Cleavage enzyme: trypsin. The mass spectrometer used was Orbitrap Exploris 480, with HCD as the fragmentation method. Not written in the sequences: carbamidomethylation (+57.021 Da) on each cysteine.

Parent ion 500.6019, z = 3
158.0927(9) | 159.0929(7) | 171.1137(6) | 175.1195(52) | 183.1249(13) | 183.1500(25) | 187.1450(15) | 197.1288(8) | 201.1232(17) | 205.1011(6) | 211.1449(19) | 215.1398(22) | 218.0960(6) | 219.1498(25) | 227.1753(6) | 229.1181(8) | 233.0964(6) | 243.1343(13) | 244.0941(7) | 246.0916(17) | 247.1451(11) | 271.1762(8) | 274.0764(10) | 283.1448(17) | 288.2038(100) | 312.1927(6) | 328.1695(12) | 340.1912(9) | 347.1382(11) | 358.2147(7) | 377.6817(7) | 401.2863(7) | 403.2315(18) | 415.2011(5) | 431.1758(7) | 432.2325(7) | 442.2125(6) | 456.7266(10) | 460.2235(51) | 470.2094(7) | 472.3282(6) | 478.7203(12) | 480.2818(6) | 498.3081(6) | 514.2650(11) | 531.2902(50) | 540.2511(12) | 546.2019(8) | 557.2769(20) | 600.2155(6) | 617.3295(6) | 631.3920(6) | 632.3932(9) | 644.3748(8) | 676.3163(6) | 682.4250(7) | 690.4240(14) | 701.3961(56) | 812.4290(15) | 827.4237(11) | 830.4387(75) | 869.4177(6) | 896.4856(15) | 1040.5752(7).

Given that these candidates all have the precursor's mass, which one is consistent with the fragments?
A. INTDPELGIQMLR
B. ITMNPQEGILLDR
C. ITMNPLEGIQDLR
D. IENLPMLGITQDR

The answer is C. Matched ions (b and y): 2 for A, 6 for B, 11 for C and 2 for D.

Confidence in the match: confident
Peak annotations:
175.12: y1
288.20: y2
403.23: y3
531.29: y4
644.37: y5
701.40: y6
830.44: y7
1040.58: y9
215.14: b2
460.22: b4
557.28: b5
158.09: y1-17
271.18: y2-17
514.27: y4-17
812.43: y7-18
197.13: b2-18
328.17: b3-18
442.21: b4-18
540.25: b5-17
187.15: a2
171.11: internal-GI
183.15: internal-PL-28
201.12: internal-DL-28
205.10: internal-TM-28
211.14: internal-PL
218.10: internal-MN-28
229.12: internal-DL
233.10: internal-TM
243.13: internal-LE
244.09: internal-QD
246.09: internal-MN
347.14: internal-TMN